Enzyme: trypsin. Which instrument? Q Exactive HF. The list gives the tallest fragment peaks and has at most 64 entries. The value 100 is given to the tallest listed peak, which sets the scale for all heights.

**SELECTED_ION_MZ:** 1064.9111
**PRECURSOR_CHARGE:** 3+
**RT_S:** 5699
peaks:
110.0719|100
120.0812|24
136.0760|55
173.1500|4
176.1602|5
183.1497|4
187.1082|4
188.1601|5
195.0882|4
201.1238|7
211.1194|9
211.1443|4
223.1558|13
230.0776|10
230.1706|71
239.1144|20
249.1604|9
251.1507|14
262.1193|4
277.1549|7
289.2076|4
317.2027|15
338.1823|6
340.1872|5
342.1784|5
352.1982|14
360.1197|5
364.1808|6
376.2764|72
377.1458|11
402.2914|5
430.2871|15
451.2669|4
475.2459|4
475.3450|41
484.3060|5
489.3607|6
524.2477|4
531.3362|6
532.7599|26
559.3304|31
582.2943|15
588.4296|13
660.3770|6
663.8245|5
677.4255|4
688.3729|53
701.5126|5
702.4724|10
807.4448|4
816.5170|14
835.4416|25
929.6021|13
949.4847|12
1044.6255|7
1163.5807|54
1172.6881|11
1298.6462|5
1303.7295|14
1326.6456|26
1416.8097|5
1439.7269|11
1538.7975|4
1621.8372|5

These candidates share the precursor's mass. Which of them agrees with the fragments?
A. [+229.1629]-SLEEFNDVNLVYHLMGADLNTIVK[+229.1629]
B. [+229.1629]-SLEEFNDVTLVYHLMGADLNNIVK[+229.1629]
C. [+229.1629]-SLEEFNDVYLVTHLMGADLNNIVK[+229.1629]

Option C. Match counts for b and y ions: 10 for A, 17 for B and 20 for C.

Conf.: 0.99
Fragment annotation:
imm H 110.0719
y1 376.2764
whole tag 230.1706
imm Y 136.0760
b8 1163.5807
b4 688.3729
y2 475.3450
b3 559.3304
b9 1326.6456
b5 835.4416
imm F 120.0812
TH internal 239.1144
b1 317.2027
b2 430.2871
HL internal 251.1507
y10 1303.7295
THL internal 352.1982
y5 816.5170
y3 588.4296
y6 929.6021
HL-CO internal 223.1558
b6 949.4847
b10 1439.7269
FND internal 377.1458
y9 1172.6881
y4 702.4724
ND internal 230.0776
TH-CO internal 211.1194
YL-CO internal 249.1604
VT internal 201.1238
y7 1044.6255
YL internal 277.1549
a4 660.3770
a3 531.3362
VTH internal 338.1823
y11 1416.8097
LNN internal 342.1784
a9 1298.6462
b12-H2O 1621.8372
a2 402.2914
a5 807.4448
FN internal 262.1193
LVTH internal 451.2669
a1 289.2076
b11 1538.7975